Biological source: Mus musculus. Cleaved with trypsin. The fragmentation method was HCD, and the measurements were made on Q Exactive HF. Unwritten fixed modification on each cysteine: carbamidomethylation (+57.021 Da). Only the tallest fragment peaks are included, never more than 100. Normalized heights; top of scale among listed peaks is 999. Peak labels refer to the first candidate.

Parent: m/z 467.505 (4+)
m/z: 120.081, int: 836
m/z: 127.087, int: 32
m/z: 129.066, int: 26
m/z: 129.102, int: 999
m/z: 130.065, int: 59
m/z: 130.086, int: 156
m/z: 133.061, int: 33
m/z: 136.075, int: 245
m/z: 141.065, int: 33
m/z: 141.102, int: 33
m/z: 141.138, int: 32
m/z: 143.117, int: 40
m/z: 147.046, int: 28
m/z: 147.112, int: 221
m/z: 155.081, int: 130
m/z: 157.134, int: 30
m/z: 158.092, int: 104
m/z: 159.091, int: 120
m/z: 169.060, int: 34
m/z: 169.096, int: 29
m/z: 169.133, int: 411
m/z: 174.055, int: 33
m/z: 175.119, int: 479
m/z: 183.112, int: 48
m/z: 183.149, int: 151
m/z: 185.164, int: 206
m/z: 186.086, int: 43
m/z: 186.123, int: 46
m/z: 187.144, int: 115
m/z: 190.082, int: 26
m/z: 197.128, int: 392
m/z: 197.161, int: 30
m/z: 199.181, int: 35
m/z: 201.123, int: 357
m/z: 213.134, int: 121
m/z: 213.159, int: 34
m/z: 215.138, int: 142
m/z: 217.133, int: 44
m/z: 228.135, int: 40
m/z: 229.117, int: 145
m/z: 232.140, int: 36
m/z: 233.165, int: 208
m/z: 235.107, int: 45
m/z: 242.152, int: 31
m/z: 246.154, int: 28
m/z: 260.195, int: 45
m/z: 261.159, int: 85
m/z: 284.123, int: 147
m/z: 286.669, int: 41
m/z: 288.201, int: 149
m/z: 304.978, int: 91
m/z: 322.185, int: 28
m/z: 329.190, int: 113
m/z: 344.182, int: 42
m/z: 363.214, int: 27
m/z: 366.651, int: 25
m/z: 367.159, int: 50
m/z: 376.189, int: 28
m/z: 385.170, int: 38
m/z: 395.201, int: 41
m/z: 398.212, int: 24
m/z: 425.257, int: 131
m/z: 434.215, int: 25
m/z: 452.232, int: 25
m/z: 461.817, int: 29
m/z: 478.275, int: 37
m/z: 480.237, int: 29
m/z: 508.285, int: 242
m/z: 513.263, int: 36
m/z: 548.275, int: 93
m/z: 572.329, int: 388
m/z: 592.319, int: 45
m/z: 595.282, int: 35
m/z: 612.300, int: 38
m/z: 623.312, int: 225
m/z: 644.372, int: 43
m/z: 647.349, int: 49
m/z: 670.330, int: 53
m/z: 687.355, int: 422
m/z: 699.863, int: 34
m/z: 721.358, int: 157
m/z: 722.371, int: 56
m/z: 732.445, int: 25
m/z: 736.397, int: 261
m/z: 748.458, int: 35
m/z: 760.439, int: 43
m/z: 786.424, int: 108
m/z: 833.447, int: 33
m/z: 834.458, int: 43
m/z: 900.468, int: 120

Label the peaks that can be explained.
y1: 175.119
y2: 288.201
y3: 425.257
y3++: 213.134
y4: 572.329
y4++: 286.669
y5: 687.355
y5++: 344.182
y6: 786.424
y7: 900.468
b2: 229.117
y1-NH3: 158.092
y5-NH3: 670.330
a2: 201.123
int PGE: 284.123
int PGET: 385.170
int PGETLN: 612.300
F immonium: 120.081

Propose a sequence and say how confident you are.
VELKPGETLNVN(+0.98)FHLR [firm]